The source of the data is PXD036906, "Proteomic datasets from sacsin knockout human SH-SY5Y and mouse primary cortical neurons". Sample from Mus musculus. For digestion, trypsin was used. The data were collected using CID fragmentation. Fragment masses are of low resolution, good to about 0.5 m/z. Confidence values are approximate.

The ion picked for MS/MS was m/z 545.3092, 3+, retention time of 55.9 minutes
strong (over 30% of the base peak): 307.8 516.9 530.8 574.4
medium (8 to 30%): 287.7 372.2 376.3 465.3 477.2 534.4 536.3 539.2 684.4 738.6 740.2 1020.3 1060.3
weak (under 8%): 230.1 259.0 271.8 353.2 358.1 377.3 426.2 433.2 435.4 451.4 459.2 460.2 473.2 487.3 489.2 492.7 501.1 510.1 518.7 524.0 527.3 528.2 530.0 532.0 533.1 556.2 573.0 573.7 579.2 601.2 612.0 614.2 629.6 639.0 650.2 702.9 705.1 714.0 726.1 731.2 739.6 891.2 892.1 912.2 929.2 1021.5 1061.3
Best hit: (+229.16)-RLDEWMPTK(+229.16)
Match confidence: very strong, 99%
Elemental formula: C68[13C]8H122N16[15N]2O19S | Precursor mass error: -0.3 ppm | Cleavages seen: 6 of 8 | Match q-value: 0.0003 | From protein: Large ribosomal subunit protein mL39 (Mrpl39, Q9JKF7) | Protein positions: 185-193 | Taxon: Mus musculus | Observed mass: 1632.906 Da | Residues the ladder does not order: R1-D3
Ion assignments: 530.8 (b6++), 574.4 (y3+), 307.8 (b3++), 539.2 (parent-H2O+++), 465.3 (b5++), 287.7 (y3++), 372.2 (b4++), 376.3 (y1+), 477.2 (y2+), 1020.3 (y6+), 1060.3 (b6+), 891.2 (y5+), 705.1 (y4+), 929.2 (b5+), 579.2 (b7++), 629.6 (b8++), 1061.3 (b6+ M+1), 377.3 (y1+ M+1), 556.2 (y3-H2O+), 1021.5 (y6+ M+1), 892.1 (y5+ M+1), 353.2 (y4++), 614.2 (b3+)